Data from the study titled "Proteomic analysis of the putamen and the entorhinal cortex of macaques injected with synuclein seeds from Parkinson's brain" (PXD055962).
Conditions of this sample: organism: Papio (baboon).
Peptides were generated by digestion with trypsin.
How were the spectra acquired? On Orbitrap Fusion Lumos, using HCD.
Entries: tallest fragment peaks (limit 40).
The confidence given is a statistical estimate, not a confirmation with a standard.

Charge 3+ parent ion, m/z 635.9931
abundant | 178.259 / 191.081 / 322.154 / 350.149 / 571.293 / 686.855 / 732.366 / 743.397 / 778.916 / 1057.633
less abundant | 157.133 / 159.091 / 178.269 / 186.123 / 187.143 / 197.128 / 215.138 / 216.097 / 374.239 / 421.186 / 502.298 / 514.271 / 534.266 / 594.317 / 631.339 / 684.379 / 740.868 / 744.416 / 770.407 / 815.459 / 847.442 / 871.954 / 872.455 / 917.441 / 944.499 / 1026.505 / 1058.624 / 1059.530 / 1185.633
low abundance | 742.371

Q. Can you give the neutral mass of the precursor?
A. 1904.957 Da = 3 × (m/z − 1.00728).

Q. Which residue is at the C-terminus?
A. K (lysine).

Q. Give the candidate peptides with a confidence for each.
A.
* YWALGQKDEALEQNIK (confidence 99%)

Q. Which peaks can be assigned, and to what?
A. {"y3": 374.24, "y4": 502.30, "y5": 631.34, "y6": 744.42, "y7": 815.46, "y8": 944.50, "y9": 1059.53, "y10++": 594.32, "y12++": 686.86, "y13++": 743.40, "y14++": 778.92, "y15++": 871.95, "b2": 350.15, "b3": 421.19, "b4": 534.27, "b7": 847.44, "y14-NH3++": 770.41, "a2": 322.15, "imm W": 159.09, "y15++ isotope": 872.46}